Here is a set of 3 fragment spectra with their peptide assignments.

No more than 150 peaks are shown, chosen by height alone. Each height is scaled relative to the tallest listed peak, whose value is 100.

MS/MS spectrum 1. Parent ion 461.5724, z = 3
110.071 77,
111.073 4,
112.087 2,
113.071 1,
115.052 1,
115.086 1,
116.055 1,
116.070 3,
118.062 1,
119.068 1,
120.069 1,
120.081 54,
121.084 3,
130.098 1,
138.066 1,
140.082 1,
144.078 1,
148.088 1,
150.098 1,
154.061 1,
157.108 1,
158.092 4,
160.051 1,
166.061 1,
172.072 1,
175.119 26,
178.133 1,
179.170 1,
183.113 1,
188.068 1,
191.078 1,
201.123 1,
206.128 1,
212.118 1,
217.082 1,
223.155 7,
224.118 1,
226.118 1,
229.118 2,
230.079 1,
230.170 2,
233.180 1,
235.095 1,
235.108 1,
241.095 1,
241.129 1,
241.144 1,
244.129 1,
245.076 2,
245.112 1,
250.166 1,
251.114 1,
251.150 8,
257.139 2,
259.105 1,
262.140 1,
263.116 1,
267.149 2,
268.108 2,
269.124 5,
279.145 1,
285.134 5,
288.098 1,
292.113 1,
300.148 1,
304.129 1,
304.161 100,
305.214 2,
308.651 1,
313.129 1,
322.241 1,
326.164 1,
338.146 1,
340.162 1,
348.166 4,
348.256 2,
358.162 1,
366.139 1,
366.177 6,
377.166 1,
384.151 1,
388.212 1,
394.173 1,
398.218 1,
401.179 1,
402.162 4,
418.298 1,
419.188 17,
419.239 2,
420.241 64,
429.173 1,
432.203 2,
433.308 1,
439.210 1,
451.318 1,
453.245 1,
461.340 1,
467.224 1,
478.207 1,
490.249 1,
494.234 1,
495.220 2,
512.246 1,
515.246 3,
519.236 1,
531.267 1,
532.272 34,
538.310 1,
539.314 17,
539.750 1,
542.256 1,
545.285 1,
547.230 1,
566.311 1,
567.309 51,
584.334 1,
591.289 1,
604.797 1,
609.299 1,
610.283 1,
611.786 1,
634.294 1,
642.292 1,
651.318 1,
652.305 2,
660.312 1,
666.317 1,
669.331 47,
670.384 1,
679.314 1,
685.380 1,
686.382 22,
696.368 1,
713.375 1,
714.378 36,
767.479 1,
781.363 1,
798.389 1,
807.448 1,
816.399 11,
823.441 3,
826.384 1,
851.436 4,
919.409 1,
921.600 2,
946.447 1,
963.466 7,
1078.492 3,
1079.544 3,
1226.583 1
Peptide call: [TMTpro]-DFFHLDER (confidence 0.99)
Calculated monoisotopic mass: 1381.6951 Da | Protein match: Alpha-2-antiplasmin (Serpinf2, Q61247)
Ions assigned: 175.119 y1; 304.161 y2; 419.188 y3; 532.272 y4; 669.331 y5; 816.399 y6; 963.466 y7; 420.241 b1; 567.309 b2; 714.378 b3; 851.436 b4; 1079.544 b6; 604.797 b7(2+); 157.108 y1-H2O; 158.092 y1-NH3; 401.179 y3-H2O; 402.162 y3-NH3; 515.246 y4-NH3; 651.318 y5-H2O; 652.305 y5-NH3; 326.164 y5-H2O(2+); 798.389 y6-H2O; 946.447 y7-NH3; 696.368 b3-H2O; 531.267 b6-H2O(2+); 539.314 a2; 686.382 a3; 823.441 a4; 201.123 internal LD-CO; 217.082 internal DE-CO; 223.155 internal HL-CO; 229.118 internal LD; 245.076 internal DE; 251.150 internal HL; 257.139 internal FH-CO; 285.134 internal FH; 358.162 internal LDE; 366.177 internal HLD; 398.218 internal FHL; 432.203 internal FFH; 495.220 internal HLDE; 545.285 internal FFHL; 110.071 imm H; 112.087 imm R-NH3; 120.081 imm F; 305.214 whole tag; 111.073 imm H+i; 121.084 imm F+i

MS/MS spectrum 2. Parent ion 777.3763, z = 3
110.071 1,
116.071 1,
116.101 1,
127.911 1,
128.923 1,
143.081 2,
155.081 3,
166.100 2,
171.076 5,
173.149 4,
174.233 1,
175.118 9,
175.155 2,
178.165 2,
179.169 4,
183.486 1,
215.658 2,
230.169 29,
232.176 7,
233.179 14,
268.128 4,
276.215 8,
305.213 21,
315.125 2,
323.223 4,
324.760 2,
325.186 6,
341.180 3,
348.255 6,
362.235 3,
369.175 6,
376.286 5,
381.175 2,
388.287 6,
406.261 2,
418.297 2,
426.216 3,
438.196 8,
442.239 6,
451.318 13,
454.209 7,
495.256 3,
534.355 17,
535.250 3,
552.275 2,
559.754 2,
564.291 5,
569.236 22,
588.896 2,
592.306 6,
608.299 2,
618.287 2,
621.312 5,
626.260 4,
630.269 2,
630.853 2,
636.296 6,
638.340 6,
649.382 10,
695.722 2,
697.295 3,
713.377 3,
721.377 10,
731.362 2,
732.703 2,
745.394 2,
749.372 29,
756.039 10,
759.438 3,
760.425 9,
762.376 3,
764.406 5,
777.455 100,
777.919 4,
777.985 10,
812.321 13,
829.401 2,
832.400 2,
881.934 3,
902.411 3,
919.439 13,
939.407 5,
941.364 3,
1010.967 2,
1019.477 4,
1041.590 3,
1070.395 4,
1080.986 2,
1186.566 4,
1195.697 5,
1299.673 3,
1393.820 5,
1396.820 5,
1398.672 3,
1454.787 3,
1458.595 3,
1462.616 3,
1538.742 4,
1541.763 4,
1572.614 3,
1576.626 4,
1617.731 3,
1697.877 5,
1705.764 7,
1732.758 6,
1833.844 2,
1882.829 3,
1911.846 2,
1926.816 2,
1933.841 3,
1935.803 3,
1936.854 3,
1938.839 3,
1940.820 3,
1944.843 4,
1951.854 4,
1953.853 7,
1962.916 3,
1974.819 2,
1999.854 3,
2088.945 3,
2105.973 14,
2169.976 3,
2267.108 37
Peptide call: [+304.2071]-C[+45.9877]DGADEEK[+304.2071]DDM[+15.9949]K[+304.2071] (confidence 0.90)
Protein match: Protein LLP homolog (Llph, Q9D945)
Ions assigned: 451.318 y1; 713.377 y3; 630.853 y5(2+); 454.209 b1; 569.236 b2; 626.260 b3; 697.295 b4; 812.321 b5; 941.364 b6; 1070.395 b7; 1617.731 b9; 1732.758 b10; 534.355 y2-CH4SO; 649.382 y3-CH4SO; 764.406 y4-CH4SO; 1454.787 y7-CH4SO; 1697.877 y10-CH4SO; 426.216 a1; 756.039 p-CH4SO(3+); 305.213 whole tag

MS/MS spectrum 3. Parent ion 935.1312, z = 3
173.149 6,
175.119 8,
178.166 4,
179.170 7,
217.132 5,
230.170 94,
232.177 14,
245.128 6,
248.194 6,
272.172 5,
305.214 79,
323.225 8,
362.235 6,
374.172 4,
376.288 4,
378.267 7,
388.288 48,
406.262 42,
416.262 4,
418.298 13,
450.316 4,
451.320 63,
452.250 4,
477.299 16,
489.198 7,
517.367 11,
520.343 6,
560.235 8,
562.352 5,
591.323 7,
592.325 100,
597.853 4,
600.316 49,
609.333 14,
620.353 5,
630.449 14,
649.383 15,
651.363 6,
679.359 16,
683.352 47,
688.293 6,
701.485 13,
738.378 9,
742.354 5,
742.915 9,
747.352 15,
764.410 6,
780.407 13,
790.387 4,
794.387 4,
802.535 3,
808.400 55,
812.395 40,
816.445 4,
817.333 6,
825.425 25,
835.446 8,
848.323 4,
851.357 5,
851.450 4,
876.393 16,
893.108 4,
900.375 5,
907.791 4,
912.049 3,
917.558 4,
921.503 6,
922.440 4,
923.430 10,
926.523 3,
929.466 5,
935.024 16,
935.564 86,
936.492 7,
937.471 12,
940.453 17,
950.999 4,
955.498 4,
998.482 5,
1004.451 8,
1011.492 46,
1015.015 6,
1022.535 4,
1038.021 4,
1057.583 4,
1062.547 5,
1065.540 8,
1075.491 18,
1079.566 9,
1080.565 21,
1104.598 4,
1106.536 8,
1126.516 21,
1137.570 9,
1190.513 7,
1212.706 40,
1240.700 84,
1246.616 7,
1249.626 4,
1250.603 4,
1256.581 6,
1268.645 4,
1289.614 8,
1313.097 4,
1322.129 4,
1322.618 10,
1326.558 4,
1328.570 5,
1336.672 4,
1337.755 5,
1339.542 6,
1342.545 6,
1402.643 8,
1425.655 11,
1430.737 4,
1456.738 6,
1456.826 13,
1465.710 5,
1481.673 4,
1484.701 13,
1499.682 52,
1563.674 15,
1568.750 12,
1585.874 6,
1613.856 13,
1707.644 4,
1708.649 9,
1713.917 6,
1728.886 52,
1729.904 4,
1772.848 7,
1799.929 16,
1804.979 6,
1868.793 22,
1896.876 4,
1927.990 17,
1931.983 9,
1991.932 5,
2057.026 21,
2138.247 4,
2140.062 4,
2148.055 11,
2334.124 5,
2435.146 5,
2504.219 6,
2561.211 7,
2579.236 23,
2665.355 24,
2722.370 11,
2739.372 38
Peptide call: [+304.2071]-TADSEK[+304.2071]PFEDAQEM[+15.9949]C[+45.9877]K[+304.2071] (confidence 0.90)
Protein match: Pulmonary surfactant-associated protein D (Sftpd, P50404)
Ions assigned: 451.320 y1; 600.316 y2; 747.352 y3; 876.393 y4; 1004.451 y5; 1075.491 y6; 1190.513 y7; 1563.674 y10; 1106.536 y13(2+); 406.262 b1; 477.299 b2; 592.325 b3; 679.359 b4; 808.400 b5; 1240.700 b6; 1337.755 b7; 742.915 b8(2+); 1613.856 b9; 1728.886 b10; 1799.929 b11; 1927.990 b12; 2057.026 b13; 683.352 y3-CH4SO; 812.395 y4-CH4SO; 940.453 y5-CH4SO; 1011.492 y6-CH4SO; 1126.516 y7-CH4SO; 1499.682 y10-CH4SO; 1931.983 y11-CH4SO; 2148.055 y13-CH4SO; 2334.124 y15-CH4SO; 790.387 b5-H2O; 955.498 b12-H2O(2+); 2140.062 b14-CH4SO; 378.267 a1; 651.363 a4; 780.407 a5; 1212.706 a6; 1585.874 a9; 374.172 internal PFE; 489.198 internal PFED; 560.235 internal PFEDA; 649.383 internal SEK[+304.2071]; 688.293 internal PFEDAQ; 764.410 internal DSEK[+304.2071]; 305.214 whole tag; 1729.904 b10+i

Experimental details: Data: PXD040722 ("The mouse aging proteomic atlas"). The biological material was derived from Mus musculus. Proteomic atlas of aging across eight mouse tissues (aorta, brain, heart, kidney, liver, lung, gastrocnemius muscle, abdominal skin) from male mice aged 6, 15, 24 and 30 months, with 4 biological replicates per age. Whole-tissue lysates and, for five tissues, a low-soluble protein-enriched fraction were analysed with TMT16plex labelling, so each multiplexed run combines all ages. Recorded for this sample: strain: C57BL/6J; genotype: wild type; mixed in run: ages 6, 15, 24 and 30 months. The peptides come from proteins digested with trypsin. Recorded on Orbitrap Fusion Lumos.